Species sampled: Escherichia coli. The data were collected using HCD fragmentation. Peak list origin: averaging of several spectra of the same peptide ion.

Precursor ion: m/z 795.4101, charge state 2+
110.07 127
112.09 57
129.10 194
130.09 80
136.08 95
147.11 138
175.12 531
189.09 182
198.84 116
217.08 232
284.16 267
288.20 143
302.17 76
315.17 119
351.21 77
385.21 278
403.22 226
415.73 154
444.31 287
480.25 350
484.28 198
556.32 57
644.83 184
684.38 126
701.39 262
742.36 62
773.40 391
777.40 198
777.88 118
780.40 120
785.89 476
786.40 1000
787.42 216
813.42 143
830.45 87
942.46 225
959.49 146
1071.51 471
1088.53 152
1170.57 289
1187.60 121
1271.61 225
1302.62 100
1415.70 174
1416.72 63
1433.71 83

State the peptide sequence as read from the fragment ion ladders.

The precursor at m/z 795.4101, charge 2+, has a neutral mass of 1588.806 Da.

y ions, from the C-terminus, starting at water plus a proton (19.018):
y1 175.12: +156.10 = R
y2 288.20: +113.08 = L/I
y3 444.31: +156.11 = R
y? 830.45: +386.14 = residues not identified by this step
y? 959.49: +129.04 = E
y? 1088.53: +129.04 = E
y? 1187.60: +99.07 = V
Gap between the last y ion and the whole peptide (MH+): 402.21 = residues not identified by this step

For the b series, read from the N-terminus and start from a proton (1.007):
b2 189.09: +188.08 = a gap that may be S + T (this step gives no order)
b3 302.17: +113.08 = L/I
b4 403.22: +101.05 = T
b? 1302.62: +899.40 = residues not identified by this step
b? 1415.70: +113.08 = L/I
The last b ion falls 156.10 short of MH+ minus water, which corresponds to R

Sequence with mass gaps: (188.08 Da)LTVEE(386.14 Da)RLR. Leu and Ile weigh the same, so both are written L.

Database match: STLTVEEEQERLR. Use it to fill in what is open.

- ST: calculated 188.080, observed 188.08
- EQE: calculated 386.144, observed 386.14
Total: 1588.806 Da calculated, 1588.806 Da from the precursor.

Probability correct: 0.99
Identified fragments: parent-H2O^2+ 786.40 | y1 175.12 | y8-NH3 1071.51 | y7^2+ 480.25 | y9-NH3 1170.57 | y3 444.31 | b4-H2O 385.21 | b3-H2O 284.16 | b4 403.22 | y10-NH3 1271.61 | y7-NH3 942.46 | b5-H2O 484.28 | y10^2+ 644.83 | b2 189.09 | b12 1415.70 | y6^2+ 415.73 | y8 1088.53 | y7 959.49 | y6-NH3 813.42 | y2 288.20 | y5-NH3 684.38 | y9 1187.60 | b11 1302.62 | y6 830.45 | b3 302.17 | b12 M+1 1416.72 | b7-H2O 742.36 | Imm-R-NH3 112.09 | y4-NH3 556.32